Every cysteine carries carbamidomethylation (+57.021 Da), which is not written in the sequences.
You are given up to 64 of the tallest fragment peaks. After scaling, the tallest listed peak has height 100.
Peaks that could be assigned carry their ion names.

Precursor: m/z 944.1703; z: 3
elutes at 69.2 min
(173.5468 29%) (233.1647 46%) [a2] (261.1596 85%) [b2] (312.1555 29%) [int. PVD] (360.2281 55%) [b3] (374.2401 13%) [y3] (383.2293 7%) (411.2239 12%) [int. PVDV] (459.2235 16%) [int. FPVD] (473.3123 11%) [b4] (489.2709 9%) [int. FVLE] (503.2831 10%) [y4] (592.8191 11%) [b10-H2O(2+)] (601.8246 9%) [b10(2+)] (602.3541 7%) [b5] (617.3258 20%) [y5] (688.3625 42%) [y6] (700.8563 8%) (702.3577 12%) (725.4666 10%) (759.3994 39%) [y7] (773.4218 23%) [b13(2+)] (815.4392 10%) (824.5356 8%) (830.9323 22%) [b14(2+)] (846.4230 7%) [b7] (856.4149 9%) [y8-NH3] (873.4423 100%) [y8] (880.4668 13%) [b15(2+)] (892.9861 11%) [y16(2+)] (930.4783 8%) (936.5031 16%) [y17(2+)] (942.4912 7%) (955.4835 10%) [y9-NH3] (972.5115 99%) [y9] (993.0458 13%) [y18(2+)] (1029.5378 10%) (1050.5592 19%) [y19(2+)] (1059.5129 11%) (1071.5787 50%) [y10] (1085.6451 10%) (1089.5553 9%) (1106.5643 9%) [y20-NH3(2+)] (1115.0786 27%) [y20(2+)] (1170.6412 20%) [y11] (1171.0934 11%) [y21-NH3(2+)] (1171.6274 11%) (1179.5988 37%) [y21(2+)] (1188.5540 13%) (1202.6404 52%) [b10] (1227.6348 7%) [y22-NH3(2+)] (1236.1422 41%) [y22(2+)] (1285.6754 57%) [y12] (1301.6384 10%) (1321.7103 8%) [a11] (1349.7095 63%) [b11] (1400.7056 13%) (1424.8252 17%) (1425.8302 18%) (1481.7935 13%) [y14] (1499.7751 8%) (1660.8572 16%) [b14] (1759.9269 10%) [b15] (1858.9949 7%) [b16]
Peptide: LFVLEEDLSRFPVDVVVNAANENLK
Confidence in the match: almost certain, 99%
Chemical formula: C128H204N32O40
Cleavages seen: 20 of 24
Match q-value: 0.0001
Protein match: Protein mono-ADP-ribosyltransferase PARP14 (Parp14, Q2EMV9)
Residues: 815-839
Measured neutral mass: 2829.489 Da
Order not shown by the fragments: L1-F2, P12-V13, N23-K25

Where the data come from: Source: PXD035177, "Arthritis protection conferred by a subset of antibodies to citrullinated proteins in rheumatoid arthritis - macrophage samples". Sample organism: Mus musculus. Recorded for this sample: material: macrophage protein extract; treatment: LPS stimulation overnight; dose: 500 ng/ml LPS; extract: immunoprecipitation with biotinylated monoclonal antibody. Proteolysis: trypsin. Mass spectrometer: Orbitrap Fusion Lumos. Fragmentation method: HCD.